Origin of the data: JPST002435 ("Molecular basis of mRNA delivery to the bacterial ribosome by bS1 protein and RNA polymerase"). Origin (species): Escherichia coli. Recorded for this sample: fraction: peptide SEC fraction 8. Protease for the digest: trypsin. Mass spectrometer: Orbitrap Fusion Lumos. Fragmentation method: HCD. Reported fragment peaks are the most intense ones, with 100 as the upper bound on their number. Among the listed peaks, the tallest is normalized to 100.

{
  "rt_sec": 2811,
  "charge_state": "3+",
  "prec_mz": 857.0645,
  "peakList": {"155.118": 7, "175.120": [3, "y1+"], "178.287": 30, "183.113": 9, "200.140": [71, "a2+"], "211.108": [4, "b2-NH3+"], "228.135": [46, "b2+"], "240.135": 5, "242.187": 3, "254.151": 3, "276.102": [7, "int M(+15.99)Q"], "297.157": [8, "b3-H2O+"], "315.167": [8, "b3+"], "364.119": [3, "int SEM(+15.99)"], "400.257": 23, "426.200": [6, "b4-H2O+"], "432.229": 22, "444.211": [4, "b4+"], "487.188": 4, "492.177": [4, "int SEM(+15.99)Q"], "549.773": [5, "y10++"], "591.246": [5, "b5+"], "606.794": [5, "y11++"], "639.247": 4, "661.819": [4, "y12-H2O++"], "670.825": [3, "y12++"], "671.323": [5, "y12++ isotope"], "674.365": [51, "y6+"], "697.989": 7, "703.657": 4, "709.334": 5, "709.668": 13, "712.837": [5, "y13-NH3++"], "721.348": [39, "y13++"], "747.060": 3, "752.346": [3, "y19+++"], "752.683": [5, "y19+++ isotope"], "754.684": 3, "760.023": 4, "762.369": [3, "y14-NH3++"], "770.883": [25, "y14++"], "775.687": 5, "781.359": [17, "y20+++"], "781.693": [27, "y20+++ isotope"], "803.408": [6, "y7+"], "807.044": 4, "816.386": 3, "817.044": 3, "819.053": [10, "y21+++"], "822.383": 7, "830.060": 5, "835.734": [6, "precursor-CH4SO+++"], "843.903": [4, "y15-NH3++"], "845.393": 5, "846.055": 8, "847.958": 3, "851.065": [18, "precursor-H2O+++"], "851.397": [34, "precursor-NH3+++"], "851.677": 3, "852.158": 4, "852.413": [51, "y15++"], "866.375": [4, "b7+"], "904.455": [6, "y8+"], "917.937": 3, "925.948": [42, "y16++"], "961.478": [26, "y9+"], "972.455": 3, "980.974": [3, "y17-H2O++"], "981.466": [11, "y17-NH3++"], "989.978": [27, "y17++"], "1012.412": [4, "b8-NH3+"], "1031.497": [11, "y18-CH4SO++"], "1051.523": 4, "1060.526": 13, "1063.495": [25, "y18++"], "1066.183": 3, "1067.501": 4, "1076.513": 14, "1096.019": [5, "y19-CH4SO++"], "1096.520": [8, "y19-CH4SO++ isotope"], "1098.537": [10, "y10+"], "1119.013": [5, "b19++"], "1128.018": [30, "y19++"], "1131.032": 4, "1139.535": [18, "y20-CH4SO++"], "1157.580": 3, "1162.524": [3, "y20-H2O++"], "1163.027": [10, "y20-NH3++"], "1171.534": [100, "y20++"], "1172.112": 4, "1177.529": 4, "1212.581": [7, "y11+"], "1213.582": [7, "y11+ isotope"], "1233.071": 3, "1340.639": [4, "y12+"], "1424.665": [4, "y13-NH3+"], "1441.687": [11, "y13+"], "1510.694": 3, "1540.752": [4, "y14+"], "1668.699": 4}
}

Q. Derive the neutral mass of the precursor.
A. 2568.172 Da, which is the difference m/z − 1.00728 multiplied by 3.

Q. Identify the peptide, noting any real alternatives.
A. NLSEM(+15.99)QFYVTQNHGTEPPFTGR 0.99